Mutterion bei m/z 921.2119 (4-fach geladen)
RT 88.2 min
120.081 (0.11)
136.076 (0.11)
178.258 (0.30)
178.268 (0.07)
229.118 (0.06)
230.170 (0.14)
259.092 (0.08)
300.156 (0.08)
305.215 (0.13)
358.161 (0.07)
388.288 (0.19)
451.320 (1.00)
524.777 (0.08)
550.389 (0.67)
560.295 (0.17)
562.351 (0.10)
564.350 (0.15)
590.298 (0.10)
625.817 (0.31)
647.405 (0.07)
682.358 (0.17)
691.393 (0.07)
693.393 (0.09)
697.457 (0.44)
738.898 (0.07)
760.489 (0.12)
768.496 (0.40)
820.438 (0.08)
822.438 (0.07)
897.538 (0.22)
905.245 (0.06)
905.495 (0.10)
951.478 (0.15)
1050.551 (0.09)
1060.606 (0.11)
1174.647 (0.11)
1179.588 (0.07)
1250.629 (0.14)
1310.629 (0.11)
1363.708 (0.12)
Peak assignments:
- y1, 451.320
- y2, 550.389
- y3, 697.457
- y4, 768.496
- y5, 897.538
- y6, 1060.606
- y7, 1174.647
- b2, 564.350
- b3, 693.393
- b4, 822.438
- b5, 951.478
- b6, 1050.551
- b7, 1179.588
- b7^2, 590.298
- b8, 1250.629
- b8^2, 625.817
- b9, 1363.708
- b9^2, 682.358
- b10^2, 738.898
- internal-EV, 229.118
- internal-EE, 259.092
- internal-VEA, 300.156
- internal-EEV, 358.161
- internal-K[TMTpro]E, 562.351
- internal-K[TMTpro]EE, 691.393
- internal-K[TMTpro]EEE, 820.438
- imm(F), 120.081
- imm(Y), 136.076
- cleaved tag, 305.215
Ranked matches: {"MK[TMTpro]EEEVEALLAGQEDSNGC[Carbamidomethyl]INYEAFVK[TMTpro]": 0.99}
Modified residues: a TMTpro tag on K2, carbamidomethylation on C19 and a TMTpro tag on K27 | Monoisotopic mass: 3680.8199 Da | Error: -0.4 ppm | From protein: Myosin light chain 1/3, skeletal muscle isoform (Myl1, P05977) | Position in protein: 157-183 | Protein's organism: Mus musculus | Neutral mass: 3680.818 Da | Order not fixed by the main ion series: M1-K2, A11-I20

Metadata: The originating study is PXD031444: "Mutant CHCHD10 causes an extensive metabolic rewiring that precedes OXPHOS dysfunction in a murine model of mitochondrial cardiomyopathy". Sample origin: Mus musculus. Conditions of this sample: material: heart. The proteins were cleaved with trypsin. Instrument and fragmentation method: Orbitrap Fusion Lumos, HCD.